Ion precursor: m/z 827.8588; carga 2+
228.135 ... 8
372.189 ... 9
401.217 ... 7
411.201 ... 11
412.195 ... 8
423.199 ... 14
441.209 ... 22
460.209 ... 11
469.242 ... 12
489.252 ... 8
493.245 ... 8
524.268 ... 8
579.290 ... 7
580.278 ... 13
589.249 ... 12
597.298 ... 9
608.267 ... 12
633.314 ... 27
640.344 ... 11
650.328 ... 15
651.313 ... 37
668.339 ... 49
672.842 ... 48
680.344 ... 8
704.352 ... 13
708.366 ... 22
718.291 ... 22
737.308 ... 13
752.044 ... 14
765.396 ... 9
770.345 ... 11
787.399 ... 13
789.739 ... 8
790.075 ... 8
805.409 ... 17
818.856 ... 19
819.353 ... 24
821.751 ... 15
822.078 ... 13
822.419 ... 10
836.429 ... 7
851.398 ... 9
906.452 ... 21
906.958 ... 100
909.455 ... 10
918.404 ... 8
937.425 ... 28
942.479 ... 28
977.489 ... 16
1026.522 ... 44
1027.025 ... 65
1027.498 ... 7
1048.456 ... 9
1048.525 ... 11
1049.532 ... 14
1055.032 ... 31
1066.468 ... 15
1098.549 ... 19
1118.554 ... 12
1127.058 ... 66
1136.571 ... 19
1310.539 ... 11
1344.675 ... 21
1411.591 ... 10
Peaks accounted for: {"937.425": "y7", "819.353": "precursor-NH3^2+", "718.291": "b6", "818.856": "precursor-H2O^2+", "1066.468": "y8", "737.308": "y5", "589.249": "b5", "608.267": "y4", "770.345": "y12^2+", "460.209": "b4", "1310.539": "y10", "1411.591": "y11", "1048.456": "y8-H2O", "918.404": "b8"}
Match: DKTDEESLEC[+57.0215]LC[+57.0215]R
Estimated confidence: confident
Mods: carbamidomethylation on C10 and carbamidomethylation on C12
Formula: C64H107N19O28S2
Theoretical neutral mass: 1653.6974 Da
Precursor mass error: +3.4 ppm
Intensity explained: 17%
Stretches of unproven order: S7-L8, C10-R13

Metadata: Taxon: Adineta vaga. Recorded for this sample: material: whole animal soluble protein extract. The digestion used trypsin. The peptides were measured on timsTOF Pro.